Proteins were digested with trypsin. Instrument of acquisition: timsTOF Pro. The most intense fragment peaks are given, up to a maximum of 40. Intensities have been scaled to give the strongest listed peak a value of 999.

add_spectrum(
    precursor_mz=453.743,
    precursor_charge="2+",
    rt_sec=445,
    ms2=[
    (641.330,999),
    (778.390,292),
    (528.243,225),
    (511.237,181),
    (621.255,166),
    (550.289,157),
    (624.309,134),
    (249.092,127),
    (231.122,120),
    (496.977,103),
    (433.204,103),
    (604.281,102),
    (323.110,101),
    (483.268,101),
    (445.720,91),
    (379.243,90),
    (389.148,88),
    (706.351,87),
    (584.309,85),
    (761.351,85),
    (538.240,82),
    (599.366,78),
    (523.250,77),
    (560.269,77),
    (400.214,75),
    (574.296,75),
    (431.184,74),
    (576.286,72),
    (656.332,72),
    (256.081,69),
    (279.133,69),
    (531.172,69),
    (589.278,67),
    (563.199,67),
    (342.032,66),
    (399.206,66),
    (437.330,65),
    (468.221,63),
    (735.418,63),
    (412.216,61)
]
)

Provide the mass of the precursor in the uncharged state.
Take the m/z, subtract 1.00728, multiply what remains by 2, and you get 905.471 Da.

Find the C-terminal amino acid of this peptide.
The residue is arginine (R).

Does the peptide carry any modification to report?
Negative.

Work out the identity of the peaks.
y3 +SHR at 399.206; y4 +E at 528.243; y5 +L at 641.330; y6 +H at 778.390; b3 +KHL at 379.243; y5-NH3 at 624.309; y6-NH3 at 761.351

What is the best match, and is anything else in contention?
KHLESHR
Conf.: probable, 95%

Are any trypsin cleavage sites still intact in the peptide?
The missed-cleavage count is 1, with no cut after K1.

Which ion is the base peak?
Peak m/z 641.330 -> y5: the last 5 residues (LESHR), charge 1+.

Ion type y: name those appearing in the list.
y3, y4, y5 and y6.